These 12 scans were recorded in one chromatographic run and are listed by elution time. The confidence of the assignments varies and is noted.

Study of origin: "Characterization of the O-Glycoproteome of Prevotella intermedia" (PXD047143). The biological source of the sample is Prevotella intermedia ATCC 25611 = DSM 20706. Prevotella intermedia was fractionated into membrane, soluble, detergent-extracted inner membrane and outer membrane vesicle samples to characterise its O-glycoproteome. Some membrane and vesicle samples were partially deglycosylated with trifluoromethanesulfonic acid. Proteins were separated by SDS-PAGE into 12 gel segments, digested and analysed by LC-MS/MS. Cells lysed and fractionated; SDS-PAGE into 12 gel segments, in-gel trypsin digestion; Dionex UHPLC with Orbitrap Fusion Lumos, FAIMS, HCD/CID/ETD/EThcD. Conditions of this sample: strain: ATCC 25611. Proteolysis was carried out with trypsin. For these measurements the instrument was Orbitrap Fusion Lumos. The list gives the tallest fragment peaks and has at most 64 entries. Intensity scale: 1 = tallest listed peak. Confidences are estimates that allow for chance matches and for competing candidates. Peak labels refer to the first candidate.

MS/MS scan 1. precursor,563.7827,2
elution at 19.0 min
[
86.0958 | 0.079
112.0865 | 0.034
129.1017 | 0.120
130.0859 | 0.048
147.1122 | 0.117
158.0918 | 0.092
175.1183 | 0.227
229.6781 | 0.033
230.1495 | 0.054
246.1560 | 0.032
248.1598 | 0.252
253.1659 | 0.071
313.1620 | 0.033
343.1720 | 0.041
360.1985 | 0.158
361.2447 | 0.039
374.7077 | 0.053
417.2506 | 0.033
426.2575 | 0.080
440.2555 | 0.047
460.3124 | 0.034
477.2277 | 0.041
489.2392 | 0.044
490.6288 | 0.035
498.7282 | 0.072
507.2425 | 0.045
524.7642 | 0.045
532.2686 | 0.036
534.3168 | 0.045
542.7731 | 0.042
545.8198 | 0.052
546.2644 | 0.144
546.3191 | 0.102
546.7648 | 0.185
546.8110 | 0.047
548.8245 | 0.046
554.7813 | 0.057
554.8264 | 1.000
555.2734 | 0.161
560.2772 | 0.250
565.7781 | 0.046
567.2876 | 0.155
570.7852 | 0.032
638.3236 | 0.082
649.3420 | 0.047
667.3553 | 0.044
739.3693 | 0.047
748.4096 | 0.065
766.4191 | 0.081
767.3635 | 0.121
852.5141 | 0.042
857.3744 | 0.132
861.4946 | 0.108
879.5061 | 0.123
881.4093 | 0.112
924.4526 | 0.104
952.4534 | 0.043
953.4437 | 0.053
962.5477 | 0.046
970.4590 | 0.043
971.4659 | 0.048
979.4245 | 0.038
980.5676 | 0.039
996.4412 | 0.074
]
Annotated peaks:
y_1 +R	175.1183
y_2 +A	246.1560
y_3 +N	360.1985
y_4 +E	489.2392
y_5 +A	560.2772
y_8 +D(-h2o)AE	857.3744
y_9²⁺ +R	507.2425
b_5	567.2876
b_6 +A	638.3236
b_7 +E	767.3635
b_8 +N	881.4093
b_9 +A	952.4534
y_1-NH3	158.0918
y_3-NH3	343.1720
y_9-NH3	996.4412
y_9-NH3²⁺	498.7282
b_2-NH3	253.1659
a_7	739.3693
a_9	924.4526
parent-H2O²⁺	554.7813
parent-NH3²⁺	555.2734
imm(L/I)	86.0958
imm(R-NH3)	112.0865
Peptide: LRD(-h2o)AEAENAR
Chance of being right: 55%
Not ruled out: LRDAE(-h2o)AENAR (prob. 30%)
Same sequence; the site is what is uncertain.

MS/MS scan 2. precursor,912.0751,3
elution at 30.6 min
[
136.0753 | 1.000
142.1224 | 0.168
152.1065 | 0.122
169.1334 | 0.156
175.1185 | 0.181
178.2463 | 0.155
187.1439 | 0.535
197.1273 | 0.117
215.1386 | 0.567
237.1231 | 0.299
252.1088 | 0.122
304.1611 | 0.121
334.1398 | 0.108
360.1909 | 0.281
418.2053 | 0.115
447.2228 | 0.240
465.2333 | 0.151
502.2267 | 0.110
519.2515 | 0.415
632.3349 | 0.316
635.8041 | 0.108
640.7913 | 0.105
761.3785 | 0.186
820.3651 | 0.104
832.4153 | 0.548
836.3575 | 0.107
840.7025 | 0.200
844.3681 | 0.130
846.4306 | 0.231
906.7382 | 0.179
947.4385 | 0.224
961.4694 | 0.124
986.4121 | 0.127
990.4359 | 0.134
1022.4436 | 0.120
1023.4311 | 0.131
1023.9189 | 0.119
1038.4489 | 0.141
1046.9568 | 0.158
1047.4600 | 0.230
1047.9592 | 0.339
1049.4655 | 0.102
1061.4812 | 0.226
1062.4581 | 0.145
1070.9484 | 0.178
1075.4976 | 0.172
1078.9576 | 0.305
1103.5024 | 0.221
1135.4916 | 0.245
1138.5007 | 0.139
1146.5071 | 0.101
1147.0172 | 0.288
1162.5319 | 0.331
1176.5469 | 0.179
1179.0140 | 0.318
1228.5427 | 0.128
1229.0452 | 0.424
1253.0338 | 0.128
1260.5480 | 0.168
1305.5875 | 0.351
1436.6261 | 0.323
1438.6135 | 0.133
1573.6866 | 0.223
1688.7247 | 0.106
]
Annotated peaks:
y_1 +R	175.1185
y_2 +E	304.1611
y_3 +N	418.2053
y_4 +T	519.2515
y_5 +I	632.3349
y_6 +E	761.3785
y_7 +A	832.4153
y_8 +D	947.4385
y_9 +N	1061.4812
y_10 +T	1162.5319
y_11 +E(me)	1305.5875
y_12 +M	1436.6261
y_13 +H	1573.6866
y_14²⁺ +N	844.3681
y_16²⁺ +M(ox)H	986.4121
y_18²⁺ +NA	1078.9576
y_19²⁺ +I	1135.4916
y_20²⁺ +S	1179.0140
y_21²⁺ +Y	1260.5480
y_21³⁺	840.7025
b_2 +LT	215.1386
b_4 +YS	465.2333
y_4-NH3	502.2267
y_18-CH4SO²⁺	1046.9568
y_19-CH4SO²⁺	1103.5024
y_20-CH4SO²⁺	1147.0172
y_21-CH4SO²⁺	1228.5427
b_2-H2O	197.1273
b_3-H2O	360.1909
b_4-H2O	447.2228
b_8-CH4SO	846.4306
b_11-H2O²⁺	640.7913
a_2	187.1439
HN internal	252.1088
imm(Y)	136.0753
y_18-CH4SO²⁺ iso1	1047.4600
y_18-CH4SO²⁺ iso2	1047.9592
Peptide: LTYSINAM(ox)HNHME(me)TNDAEITNER
Chance of being right: 70%
Not ruled out: LTYSINAMH(ox)NHME(me)TNDAEITNER (prob. 5%); LTYSINAM(ox)HNHMETND(me)AEITNER (prob. 5%)
Same sequence; the site is what is uncertain.

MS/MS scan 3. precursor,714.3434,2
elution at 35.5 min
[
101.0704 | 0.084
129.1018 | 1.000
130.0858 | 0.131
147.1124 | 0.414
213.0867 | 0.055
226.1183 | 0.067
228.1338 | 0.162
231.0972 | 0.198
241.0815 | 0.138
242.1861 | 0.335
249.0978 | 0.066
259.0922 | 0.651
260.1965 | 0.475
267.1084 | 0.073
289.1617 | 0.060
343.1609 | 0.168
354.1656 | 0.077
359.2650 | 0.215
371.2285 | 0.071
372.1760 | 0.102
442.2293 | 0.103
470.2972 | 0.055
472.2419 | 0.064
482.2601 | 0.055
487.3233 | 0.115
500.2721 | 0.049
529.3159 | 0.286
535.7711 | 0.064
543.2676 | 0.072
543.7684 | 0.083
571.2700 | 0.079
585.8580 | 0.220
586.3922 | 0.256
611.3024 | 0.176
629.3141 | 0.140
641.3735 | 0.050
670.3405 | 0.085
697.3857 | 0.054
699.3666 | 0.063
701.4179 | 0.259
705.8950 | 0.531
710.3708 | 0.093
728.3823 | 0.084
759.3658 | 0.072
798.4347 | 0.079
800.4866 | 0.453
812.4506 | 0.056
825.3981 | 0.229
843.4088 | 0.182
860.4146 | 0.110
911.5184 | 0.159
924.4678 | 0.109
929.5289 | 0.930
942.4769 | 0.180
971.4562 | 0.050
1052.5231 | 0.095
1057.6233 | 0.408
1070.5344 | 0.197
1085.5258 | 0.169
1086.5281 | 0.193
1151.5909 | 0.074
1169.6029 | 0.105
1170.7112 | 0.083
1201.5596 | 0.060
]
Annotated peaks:
y_1 +K	147.1124
y_6	759.3658
y_7 +T	860.4146
y_9 +PQ	1085.5258
y_9²⁺	543.2676
b_2 +IN	228.1338
b_3 +D	343.1609
y_1-H2O	129.1018
y_1-NH3	130.0858
imm(Q)	101.0704
y_9²⁺ iso1	543.7684
y_9 iso1	1086.5281
Peptide: INDPQTFW(kyn)STSK
Chance of being right: 35%

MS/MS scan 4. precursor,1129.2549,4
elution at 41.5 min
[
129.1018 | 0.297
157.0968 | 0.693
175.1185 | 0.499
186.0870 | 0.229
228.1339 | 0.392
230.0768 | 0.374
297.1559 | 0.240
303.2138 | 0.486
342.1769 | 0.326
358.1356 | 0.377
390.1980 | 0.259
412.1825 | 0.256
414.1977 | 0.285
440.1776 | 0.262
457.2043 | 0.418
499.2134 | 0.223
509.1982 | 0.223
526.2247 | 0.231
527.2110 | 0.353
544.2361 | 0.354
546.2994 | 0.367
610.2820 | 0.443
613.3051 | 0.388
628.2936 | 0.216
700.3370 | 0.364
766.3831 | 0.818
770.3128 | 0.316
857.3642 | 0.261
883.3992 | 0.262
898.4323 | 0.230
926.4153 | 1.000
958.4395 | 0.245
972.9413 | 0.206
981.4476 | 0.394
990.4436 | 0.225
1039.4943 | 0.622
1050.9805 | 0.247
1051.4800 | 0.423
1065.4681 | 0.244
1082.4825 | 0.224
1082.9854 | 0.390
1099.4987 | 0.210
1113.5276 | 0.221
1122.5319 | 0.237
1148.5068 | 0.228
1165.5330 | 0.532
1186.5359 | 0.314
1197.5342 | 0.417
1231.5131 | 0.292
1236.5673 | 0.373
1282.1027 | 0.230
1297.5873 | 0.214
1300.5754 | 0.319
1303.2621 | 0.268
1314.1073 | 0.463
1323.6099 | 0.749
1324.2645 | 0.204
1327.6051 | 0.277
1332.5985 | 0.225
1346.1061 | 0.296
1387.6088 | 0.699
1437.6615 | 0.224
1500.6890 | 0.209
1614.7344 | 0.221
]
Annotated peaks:
y_1 +R	175.1185
y_2 +K	303.2138
y_4 +NE	546.2994
y_6 +GY	766.3831
y_20²⁺	1197.5342
y_24²⁺	1500.6890
y_29³⁺	1186.5359
y_33³⁺	1324.2645
b_2 +VG	157.0968
b_3 +A	228.1339
b_4 +N	342.1769
b_5 +D	457.2043
b_6 +S	544.2361
y_22-H2O²⁺	1346.1061
b_5-NH3	440.1776
b_6-H2O	526.2247
b_6-NH3	527.2110
a_2	129.1018
GAND internal	358.1356
PTSQ internal	414.1977
PTSQVD internal	628.2936
Peptide: VGANDSPTSQVDNDNKYW(ox)IAQGQAMFNLSNMLC(cys)GYNEKR
Chance of being right: 15%
Not ruled out: VGANDSPTSQVDNDNKYWIAQGQAMFNLSNM(ox)LC(cys)GYNEKR (prob. 15%); VGANDSPTSQVDNDNKYWIAQGQAM(ox)FNLSNMLC(cys)GYNEKR (prob. 5%)
Same sequence; the site is what is uncertain.

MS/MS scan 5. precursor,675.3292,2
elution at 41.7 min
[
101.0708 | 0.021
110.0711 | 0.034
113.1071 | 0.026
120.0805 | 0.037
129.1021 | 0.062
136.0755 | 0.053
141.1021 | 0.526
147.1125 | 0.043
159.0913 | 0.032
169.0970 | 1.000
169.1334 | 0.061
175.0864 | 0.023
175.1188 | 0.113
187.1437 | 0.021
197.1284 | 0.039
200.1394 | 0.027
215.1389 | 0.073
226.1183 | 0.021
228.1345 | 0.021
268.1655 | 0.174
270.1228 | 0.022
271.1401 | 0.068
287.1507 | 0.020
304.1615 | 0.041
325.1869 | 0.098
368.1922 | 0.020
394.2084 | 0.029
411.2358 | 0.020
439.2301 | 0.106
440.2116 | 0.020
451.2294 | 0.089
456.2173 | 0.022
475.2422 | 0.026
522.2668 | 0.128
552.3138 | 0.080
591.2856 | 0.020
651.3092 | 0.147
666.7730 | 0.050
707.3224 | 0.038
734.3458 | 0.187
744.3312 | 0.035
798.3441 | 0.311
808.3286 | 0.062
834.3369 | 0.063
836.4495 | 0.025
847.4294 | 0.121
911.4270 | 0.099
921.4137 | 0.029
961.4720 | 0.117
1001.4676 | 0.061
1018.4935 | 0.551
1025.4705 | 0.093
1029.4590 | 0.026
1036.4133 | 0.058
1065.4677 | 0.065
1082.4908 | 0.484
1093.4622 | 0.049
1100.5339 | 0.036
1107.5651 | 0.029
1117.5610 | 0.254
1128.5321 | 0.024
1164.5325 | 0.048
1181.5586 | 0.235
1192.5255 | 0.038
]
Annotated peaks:
y_1 +R	175.1188
y_2 +E	304.1615
y_3 +F	451.2294
y_4 +A	522.2668
y_5 +E	651.3092
y_6 +M(ox)	798.3441
y_7 +I	911.4270
y_7²⁺	456.2173
y_8 +N	1025.4705
y_9 +G	1082.4908
y_10 +V	1181.5586
y_10²⁺	591.2856
b_2 +(+26)-AA	169.0970
b_3 +V	268.1655
b_4 +G	325.1869
b_5 +N	439.2301
b_6 +I	552.3138
y_6-CH4SO	734.3458
y_7-CH4SO	847.4294
y_8-CH4SO	961.4720
y_9-CH4SO	1018.4935
y_9-NH3	1065.4677
y_10-CH4SO	1117.5610
y_10-NH3	1164.5325
a_2	141.1021
a_5	411.2358
NI-CO internal	200.1394
NI internal	228.1345
VGN internal	271.1401
imm(F)	120.0805
Peptide: (+26)-AAVGNIM(ox)EAFER
Chance of being right: 85%
Theoretical neutral mass: 1348.6445 Da

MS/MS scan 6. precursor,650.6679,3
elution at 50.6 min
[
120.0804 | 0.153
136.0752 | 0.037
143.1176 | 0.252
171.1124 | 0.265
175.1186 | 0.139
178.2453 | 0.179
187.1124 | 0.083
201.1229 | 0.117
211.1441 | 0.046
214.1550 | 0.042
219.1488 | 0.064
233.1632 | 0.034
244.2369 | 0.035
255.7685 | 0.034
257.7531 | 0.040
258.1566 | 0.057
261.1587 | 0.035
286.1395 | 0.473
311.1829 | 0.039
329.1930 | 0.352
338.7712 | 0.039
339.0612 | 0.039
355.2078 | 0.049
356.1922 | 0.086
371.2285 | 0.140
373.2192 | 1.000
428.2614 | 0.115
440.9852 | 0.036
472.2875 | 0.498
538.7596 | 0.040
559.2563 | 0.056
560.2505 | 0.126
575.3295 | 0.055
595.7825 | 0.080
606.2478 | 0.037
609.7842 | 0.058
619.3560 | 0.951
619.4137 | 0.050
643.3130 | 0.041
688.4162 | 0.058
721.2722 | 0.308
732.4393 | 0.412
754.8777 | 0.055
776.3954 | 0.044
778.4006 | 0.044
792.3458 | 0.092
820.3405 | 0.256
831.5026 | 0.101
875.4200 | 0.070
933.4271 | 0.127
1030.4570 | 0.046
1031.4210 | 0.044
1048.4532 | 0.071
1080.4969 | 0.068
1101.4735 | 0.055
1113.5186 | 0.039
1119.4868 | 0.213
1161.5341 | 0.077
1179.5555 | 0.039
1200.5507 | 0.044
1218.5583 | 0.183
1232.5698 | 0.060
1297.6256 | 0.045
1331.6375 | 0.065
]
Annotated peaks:
y_1 +R	175.1186
y_3 +PT	373.2192
y_3²⁺	187.1124
y_4 +V	472.2875
y_5 +F	619.3560
y_6 +L	732.4393
y_7 +V	831.5026
y_13²⁺	776.3954
b_2 +VA	171.1124
b_3 +D	286.1395
b_10	1119.4868
b_11 +V	1218.5583
b_12 +L	1331.6375
y_2-H2O	258.1566
y_3-H2O	355.2078
y_3-NH3	356.1922
b_10-H2O	1101.4735
b_11-H2O	1200.5507
a_2	143.1176
IP internal	211.1441
LF-CO internal	233.1632
LF internal	261.1587
PLQNE(al) internal	606.2478
PLQNE(al)D internal	721.2722
imm(F)	120.0804
Peptide: VADIPLQNEDVLFVPTR, carrying an aluminium ion in place of three protons (+23.958 Da) at an undetermined site
Chance of being right: 90%

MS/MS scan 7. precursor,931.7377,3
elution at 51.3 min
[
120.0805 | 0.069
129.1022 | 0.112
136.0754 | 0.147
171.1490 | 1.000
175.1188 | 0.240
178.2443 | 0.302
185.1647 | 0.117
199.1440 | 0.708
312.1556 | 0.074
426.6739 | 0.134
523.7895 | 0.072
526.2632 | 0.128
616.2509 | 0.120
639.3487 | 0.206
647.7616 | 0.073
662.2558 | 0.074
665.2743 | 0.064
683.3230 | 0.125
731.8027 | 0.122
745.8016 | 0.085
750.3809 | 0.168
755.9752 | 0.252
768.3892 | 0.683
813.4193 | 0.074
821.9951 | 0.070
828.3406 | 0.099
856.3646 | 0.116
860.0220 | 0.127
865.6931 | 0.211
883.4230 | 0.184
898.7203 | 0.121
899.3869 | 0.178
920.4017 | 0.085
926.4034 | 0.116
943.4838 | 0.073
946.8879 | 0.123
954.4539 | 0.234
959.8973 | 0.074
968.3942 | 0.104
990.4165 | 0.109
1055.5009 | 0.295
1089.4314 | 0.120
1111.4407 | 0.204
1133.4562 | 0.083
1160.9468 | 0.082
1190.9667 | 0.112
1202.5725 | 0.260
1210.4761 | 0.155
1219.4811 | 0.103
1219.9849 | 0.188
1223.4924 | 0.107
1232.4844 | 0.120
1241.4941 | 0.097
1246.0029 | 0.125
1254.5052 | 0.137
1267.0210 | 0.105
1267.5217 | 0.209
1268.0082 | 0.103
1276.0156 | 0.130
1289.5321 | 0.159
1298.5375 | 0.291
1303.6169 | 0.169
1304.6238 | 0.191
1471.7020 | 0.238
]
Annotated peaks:
y_1 +R	175.1188
y_4 +SYT	526.2632
y_5 +I	639.3487
y_6 +E	768.3892
y_7 +D	883.4230
y_8 +A	954.4539
y_9 +T	1055.5009
y_10 +F	1202.5725
y_11 +T	1303.6169
y_13 +PA	1471.7020
y_19²⁺	1133.4562
y_20²⁺ +D	1190.9667
y_21²⁺ +T	1241.4941
y_22³⁺ +L	865.6931
y_23³⁺ +V	898.7203
b_2 +VV	199.1440
y_6-H2O	750.3809
y_21-H2O²⁺	1232.4844
y_22-NH3²⁺	1289.5321
a_2	171.1490
imm(F)	120.0805
imm(Y)	136.0754
y_11 iso1	1304.6238
Peptide: VVLTDGNDFYC(cam)PATFTADEISYTR + a calcium ion in place of two protons (+37.947 Da) (site open)
Chance of being right: 90%

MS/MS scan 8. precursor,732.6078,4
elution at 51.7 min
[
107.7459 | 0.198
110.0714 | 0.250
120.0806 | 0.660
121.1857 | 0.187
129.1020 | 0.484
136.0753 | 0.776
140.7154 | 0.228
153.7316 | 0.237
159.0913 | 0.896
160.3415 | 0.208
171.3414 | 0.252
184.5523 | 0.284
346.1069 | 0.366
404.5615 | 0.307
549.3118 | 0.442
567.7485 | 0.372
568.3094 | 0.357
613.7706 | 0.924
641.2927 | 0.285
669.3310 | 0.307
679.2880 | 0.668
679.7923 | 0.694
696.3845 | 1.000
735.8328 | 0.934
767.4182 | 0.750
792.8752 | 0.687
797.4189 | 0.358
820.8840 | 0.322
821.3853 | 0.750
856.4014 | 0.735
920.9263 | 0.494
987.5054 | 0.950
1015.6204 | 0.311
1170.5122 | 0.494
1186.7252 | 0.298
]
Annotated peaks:
y_4	549.3118
y_5 +F	696.3845
y_6 +A	767.4182
y_8 +GY	987.5054
b_10²⁺	613.7706
b_11²⁺ +M	679.2880
b_12²⁺ +L	735.8328
b_14²⁺ +LG	820.8840
b_15²⁺ +A	856.4014
b_16²⁺ +E	920.9263
imm(H)	110.0714
imm(F)	120.0806
imm(Y)	136.0753
b_11²⁺ iso1	679.7923
b_14²⁺ iso1	821.3853
Peptide: FLHANHNYNDMLLGAEVGYAFFINR with an M+1 precursor
Chance of being right: 90%
Theoretical neutral mass: 2925.4021 Da

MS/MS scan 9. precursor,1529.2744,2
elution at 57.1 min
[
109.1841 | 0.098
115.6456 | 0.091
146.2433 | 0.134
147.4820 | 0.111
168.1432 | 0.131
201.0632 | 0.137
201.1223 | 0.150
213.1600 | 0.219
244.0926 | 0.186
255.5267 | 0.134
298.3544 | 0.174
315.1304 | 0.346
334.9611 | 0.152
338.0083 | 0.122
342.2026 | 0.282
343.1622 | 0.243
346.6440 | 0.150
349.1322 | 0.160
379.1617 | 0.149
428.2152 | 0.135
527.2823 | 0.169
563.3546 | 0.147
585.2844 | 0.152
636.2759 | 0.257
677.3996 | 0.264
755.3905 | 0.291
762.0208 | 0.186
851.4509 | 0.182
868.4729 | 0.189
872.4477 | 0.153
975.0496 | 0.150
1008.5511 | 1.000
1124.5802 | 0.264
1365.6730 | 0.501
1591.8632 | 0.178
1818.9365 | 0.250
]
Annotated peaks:
y_4	563.3546
y_5 +N	677.3996
y_8 +PYA	1008.5511
y_11 +NQD	1365.6730
y_13 +LI	1591.8632
b_2 +VL	213.1600
b_3 +E	342.2026
b_7	755.3905
b_8 +L	868.4729
b_8-NH3	851.4509
NE internal	244.0926
NEA internal	315.1304
EVN internal	343.1622
NEAL internal	428.2152
PYANW(kyn) internal	636.2759
Peptide: VLEVNEALEDQPELINQDPYANW(kyn)ILK
Chance of being right: 40%

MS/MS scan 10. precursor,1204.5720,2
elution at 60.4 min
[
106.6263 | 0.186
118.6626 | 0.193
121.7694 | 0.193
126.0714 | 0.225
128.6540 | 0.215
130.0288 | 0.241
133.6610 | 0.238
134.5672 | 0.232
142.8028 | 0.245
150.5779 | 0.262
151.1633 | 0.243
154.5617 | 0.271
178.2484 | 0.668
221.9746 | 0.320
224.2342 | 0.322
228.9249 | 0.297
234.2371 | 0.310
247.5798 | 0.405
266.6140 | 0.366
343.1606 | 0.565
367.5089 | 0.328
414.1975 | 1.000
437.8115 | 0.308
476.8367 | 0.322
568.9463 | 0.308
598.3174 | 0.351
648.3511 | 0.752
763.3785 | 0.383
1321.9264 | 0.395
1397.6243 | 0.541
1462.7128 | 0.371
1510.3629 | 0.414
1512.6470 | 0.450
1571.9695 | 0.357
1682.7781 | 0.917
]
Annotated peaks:
y_5	648.3511
y_6 +D	763.3785
y_11	1397.6243
y_12 +D	1512.6470
y_14 +GL	1682.7781
b_3 +DLN	343.1606
b_4 +A	414.1975
b_6 +LA	598.3174
Peptide: DLNALAQGLDE(me)NTEFDMLQTR
Chance of being right: 20%
Not ruled out: DLNALAQGLDENTE(me)FDMLQTR (prob. 20%)
Same sequence; the site is what is uncertain.

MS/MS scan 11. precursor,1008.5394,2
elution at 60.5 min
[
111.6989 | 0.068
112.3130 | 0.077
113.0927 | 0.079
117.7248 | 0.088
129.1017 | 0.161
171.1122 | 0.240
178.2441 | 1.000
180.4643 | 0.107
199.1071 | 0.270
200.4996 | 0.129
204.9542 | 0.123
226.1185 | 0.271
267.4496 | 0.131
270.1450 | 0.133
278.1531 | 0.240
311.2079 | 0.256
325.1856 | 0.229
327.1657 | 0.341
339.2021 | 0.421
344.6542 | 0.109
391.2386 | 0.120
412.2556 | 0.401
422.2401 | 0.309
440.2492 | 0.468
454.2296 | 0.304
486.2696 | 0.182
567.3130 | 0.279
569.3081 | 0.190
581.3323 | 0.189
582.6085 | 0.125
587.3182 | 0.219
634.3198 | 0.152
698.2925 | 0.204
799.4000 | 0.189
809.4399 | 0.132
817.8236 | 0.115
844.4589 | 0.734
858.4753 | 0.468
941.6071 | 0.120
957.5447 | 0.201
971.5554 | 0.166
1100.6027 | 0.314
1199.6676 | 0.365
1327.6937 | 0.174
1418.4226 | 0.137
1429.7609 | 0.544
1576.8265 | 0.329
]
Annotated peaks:
y_2 +MK	278.1531
y_3 +I	391.2386
y_5 +NE	634.3198
y_7 +PI	844.4589
y_8 +L	957.5447
y_9 +E(me)	1100.6027
y_10 +V	1199.6676
y_12 +TE	1429.7609
y_13 +F	1576.8265
b_2 +TP	199.1071
b_3 +A	270.1450
b_4 +G	327.1657
b_5 +L	440.2492
b_6 +F	587.3182
y_1-H2O	129.1017
b_5-H2O	422.2401
b_6-H2O	569.3081
b_8-H2O	799.4000
a_2	171.1122
a_5	412.2556
PAG internal	226.1185
PIN internal	325.1856
PAGL internal	339.2021
PINE internal	454.2296
PAGLF internal	486.2696
PINEI internal	567.3130
Peptide: TPAGLFTEVE(me)LPINEIMK
Chance of being right: 85%
Theoretical neutral mass: 2015.0649 Da

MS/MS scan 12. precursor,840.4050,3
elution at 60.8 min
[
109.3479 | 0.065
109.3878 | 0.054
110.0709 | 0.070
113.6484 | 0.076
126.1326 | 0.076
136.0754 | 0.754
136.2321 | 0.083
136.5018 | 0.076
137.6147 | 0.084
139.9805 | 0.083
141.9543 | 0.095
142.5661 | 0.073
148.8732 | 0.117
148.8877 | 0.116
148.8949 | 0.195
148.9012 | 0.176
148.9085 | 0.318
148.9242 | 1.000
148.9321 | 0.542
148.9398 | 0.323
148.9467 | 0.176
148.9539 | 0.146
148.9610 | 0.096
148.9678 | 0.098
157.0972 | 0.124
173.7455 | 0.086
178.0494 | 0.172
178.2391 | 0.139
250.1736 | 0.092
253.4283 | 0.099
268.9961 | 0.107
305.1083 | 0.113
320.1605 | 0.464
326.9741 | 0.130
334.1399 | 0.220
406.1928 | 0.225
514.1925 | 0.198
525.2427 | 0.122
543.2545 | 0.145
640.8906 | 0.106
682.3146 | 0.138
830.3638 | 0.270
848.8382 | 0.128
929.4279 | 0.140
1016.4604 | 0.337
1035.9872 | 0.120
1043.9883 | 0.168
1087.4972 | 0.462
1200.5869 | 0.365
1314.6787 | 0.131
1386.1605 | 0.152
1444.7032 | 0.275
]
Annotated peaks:
y_4	406.1928
y_5 +H	543.2545
y_8 +SAE	830.3638
y_9 +V	929.4279
y_10 +S	1016.4604
y_11 +A	1087.4972
y_12 +L	1200.5869
y_14 +ML	1444.7032
y_19²⁺	1043.9883
b_2 +VG	157.0972
b_3 +Y	320.1605
y_5-H2O	525.2427
imm(H)	110.0709
imm(Y)	136.0754
Peptide: VGYLPW(ox)DDIMLLASVSAEHN(deam)GSK
Chance of being right: 70%
Not ruled out: VGYLPWDDIM(ox)LLASVSAEHN(deam)GSK (prob. 20%); VGYLP(ox)WDDIMLLASVSAEHN(deam)GSK (prob. 10%)
Same sequence; the site is what is uncertain.